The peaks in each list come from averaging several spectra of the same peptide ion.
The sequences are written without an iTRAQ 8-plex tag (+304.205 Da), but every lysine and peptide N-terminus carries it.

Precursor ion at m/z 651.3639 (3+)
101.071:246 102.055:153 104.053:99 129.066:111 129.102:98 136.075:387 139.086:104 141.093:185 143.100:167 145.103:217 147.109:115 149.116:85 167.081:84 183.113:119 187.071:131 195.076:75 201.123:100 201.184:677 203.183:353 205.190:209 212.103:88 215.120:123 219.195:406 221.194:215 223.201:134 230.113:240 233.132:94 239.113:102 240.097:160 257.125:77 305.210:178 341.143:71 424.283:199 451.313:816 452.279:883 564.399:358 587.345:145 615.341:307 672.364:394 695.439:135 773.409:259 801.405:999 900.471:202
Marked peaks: {"y1 +K": 451.313, "y2 +L": 564.399, "y3 +M": 695.439, "b1 +F": 452.279, "b2 +Y": 615.341, "b3 +G": 672.364, "b4 +E": 801.405, "b5 +V": 900.471, "a1": 424.283, "a2": 587.345, "a4": 773.409, "internal-VT-H2O": 183.113, "internal-GE": 187.071, "internal-VT": 201.123, "internal-TQ-H2O": 212.103, "internal-TQ": 230.113, "internal-QQ": 257.125, "imm Q": 101.071, "imm E": 102.055, "imm M": 104.053, "imm Y": 136.075, "intact tag": 305.210}
Plausible peptides:
* FYGEVTQQMLK | 99%
Modified residues: only the fixed ones
Calculated monoisotopic mass: 1951.0698 Da
Bonds covered: 8 of 10
Stretches of unproven order: T6-Q8

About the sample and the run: Species sampled: Arabidopsis thaliana. Peptide fragmentation: HCD.